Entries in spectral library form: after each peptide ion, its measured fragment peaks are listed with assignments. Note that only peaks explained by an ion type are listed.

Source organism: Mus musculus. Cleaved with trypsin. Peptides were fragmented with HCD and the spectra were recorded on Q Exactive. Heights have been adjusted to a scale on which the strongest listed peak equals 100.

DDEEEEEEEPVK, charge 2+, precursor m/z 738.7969
• mass:102.055 relInt:40 annotation:imm E
• mass:129.102 relInt:33 annotation:y1-H2O
• mass:147.112 relInt:24 annotation:y1
• mass:231.060 relInt:92 annotation:b2
• mass:241.082 relInt:37 annotation:internal-EE-H2O
• mass:259.091 relInt:33 annotation:internal-EE
• mass:343.233 relInt:100 annotation:y3
• mass:360.103 relInt:29 annotation:b3
• mass:859.401 relInt:37 annotation:y7
• mass:988.438 relInt:97 annotation:y8
Confidence in the match: firm, 99%

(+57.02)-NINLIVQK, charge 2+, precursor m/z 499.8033
• mass:101.072 relInt:30 annotation:imm Q
• mass:129.102 relInt:47 annotation:y1-H2O
• mass:130.086 relInt:26 annotation:y1-NH3
• mass:144.077 relInt:47 annotation:a1
• mass:147.113 relInt:47 annotation:y1
• mass:172.071 relInt:24 annotation:b1
• mass:257.161 relInt:100 annotation:a2
• mass:258.142 relInt:29 annotation:y2-NH3
• mass:275.170 relInt:21 annotation:y2
• mass:341.218 relInt:37 annotation:internal-INL
• mass:374.239 relInt:53 annotation:y3
• mass:487.321 relInt:25 annotation:y4
• mass:600.408 relInt:16 annotation:y5
• mass:714.450 relInt:40 annotation:y6
Confidence in the match: good, 90%

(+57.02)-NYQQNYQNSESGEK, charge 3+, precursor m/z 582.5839
• mass:101.071 relInt:21 annotation:imm Q
• mass:129.102 relInt:16 annotation:y1-H2O
• mass:130.086 relInt:12 annotation:y1-NH3
• mass:136.076 relInt:100 annotation:imm Y
• mass:144.076 relInt:4 annotation:a1
• mass:147.112 relInt:14 annotation:y1
• mass:172.071 relInt:4 annotation:b1
• mass:307.139 relInt:21 annotation:a2
• mass:333.177 relInt:5 annotation:y3
• mass:335.133 relInt:13 annotation:b2
• mass:420.207 relInt:24 annotation:y4
• mass:446.164 relInt:5 annotation:b3-NH3
• mass:463.194 relInt:11 annotation:b3
• mass:549.252 relInt:9 annotation:y5
• mass:591.251 relInt:5 annotation:b4
• mass:636.285 relInt:18 annotation:y6
• mass:733.303 relInt:10 annotation:y7-NH3
• mass:750.325 relInt:39 annotation:y7
• mass:860.371 relInt:5 annotation:y8-H2O
• mass:861.354 relInt:11 annotation:y8-NH3
• mass:878.377 relInt:10 annotation:y8
Confidence in the match: good, 90%